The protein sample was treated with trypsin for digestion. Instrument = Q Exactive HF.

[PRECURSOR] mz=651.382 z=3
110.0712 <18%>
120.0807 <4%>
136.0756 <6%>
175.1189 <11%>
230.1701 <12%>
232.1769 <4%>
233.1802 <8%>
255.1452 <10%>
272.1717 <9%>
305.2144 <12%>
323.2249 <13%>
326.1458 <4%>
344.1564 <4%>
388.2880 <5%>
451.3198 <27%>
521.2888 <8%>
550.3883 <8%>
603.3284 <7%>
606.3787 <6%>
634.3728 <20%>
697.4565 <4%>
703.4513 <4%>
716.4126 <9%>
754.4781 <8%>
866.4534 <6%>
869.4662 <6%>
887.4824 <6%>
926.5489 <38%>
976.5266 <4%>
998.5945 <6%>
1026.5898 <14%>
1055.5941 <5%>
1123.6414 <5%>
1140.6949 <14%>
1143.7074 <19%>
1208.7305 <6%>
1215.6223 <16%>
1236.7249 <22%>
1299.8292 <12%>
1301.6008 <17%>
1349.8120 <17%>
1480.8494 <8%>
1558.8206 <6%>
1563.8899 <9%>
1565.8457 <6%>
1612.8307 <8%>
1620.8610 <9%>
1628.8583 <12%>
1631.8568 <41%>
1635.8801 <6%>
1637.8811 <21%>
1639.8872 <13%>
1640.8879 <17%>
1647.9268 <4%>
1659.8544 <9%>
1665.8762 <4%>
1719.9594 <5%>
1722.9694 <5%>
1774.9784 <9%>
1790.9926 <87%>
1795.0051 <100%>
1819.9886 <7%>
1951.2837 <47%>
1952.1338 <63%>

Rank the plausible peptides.
(tmtpro)-K(tmtpro)C(cam)EPIIMTVPR (0.99)

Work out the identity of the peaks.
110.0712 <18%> ?
120.0807 <4%> ?
136.0756 <6%> ?
175.1189 <11%> y(1)
230.1701 <12%> ?
232.1769 <4%> ?
233.1802 <8%> ?
255.1452 <10%> y(2)-NH3
272.1717 <9%> y(2)
305.2144 <12%> tag ion
323.2249 <13%> ?
326.1458 <4%> ?
344.1564 <4%> ?
388.2880 <5%> ?
451.3198 <27%> ?
521.2888 <8%> ?
550.3883 <8%> ?
603.3284 <7%> y(5)
606.3787 <6%> ?
634.3728 <20%> ?
697.4565 <4%> ?
703.4513 <4%> ?
716.4126 <9%> y(6)
754.4781 <8%> ?
866.4534 <6%> ?
869.4662 <6%> ?
887.4824 <6%> ?
926.5489 <38%> y(8)
976.5266 <4%> ?
998.5945 <6%> a(3)
1026.5898 <14%> b(3)
1055.5941 <5%> y(9)
1123.6414 <5%> b(4)
1140.6949 <14%> ?
1143.7074 <19%> ?
1208.7305 <6%> a(5)
1215.6223 <16%> y(10)
1236.7249 <22%> b(5)
1299.8292 <12%> ?
1301.6008 <17%> ?
1349.8120 <17%> b(6)
1480.8494 <8%> b(7)
1558.8206 <6%> ?
1563.8899 <9%> b(8)-H2O
1565.8457 <6%> ?
1612.8307 <8%> ?
1620.8610 <9%> ?
1628.8583 <12%> ?
1631.8568 <41%> ?
1635.8801 <6%> ?
1637.8811 <21%> ?
1639.8872 <13%> ?
1640.8879 <17%> ?
1647.9268 <4%> ?
1659.8544 <9%> ?
1665.8762 <4%> ?
1719.9594 <5%> ?
1722.9694 <5%> ?
1774.9784 <9%> ?
1790.9926 <87%> ?
1795.0051 <100%> ?
1819.9886 <7%> ?
1951.2837 <47%> ?
1952.1338 <63%> p

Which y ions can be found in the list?
y1, y2, y5, y6, y8, y9 and y10.

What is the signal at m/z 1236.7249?
You are looking at b(5) at m/z 1236.7249, which corresponds to the first 5 residues (KCEPI), charge 1+.